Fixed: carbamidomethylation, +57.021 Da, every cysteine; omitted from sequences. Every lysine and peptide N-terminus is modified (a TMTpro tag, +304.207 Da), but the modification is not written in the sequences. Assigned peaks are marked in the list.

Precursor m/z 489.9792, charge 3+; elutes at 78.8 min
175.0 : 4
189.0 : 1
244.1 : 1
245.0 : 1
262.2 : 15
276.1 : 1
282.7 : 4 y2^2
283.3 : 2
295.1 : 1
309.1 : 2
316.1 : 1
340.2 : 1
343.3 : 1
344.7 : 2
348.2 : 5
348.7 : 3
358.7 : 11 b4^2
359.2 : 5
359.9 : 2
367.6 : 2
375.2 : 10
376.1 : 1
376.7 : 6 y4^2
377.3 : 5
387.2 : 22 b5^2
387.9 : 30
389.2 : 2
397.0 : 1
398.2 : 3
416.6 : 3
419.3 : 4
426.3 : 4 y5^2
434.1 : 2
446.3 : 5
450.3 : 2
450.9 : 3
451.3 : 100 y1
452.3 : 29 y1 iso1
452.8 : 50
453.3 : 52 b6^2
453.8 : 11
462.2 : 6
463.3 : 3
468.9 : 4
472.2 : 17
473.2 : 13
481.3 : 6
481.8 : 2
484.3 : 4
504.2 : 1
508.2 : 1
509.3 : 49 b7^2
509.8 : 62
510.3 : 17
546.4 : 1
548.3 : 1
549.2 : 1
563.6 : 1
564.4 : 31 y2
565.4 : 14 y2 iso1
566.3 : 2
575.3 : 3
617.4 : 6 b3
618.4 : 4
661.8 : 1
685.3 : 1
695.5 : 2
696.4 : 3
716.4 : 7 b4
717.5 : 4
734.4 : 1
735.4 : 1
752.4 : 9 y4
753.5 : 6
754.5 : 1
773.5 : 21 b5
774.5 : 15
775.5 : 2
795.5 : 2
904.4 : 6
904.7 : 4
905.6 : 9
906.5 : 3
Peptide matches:
  AQLVGMLK (prob. 99%)
Chemical formula: C54[13C]14H120N12[15N]4O16S
Calculated monoisotopic mass: 1466.9140 Da
Cleavages seen: 5 of 7
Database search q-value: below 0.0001
Protein: Putative tellurium resistance protein (KY5_7943c, A0A291QML5)
Organism: Streptomyces formicae

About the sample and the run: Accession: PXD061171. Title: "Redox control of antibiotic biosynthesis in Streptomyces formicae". The sample comes from Streptomyces formicae. The sample: material: whole-cell biomass; medium: SFM agar; time: 5 days growth. Enzyme: trypsin. Fragment spectra were generated by CID and measured on Orbitrap Eclipse. MS2 resolution: low (0.5 m/z tolerance).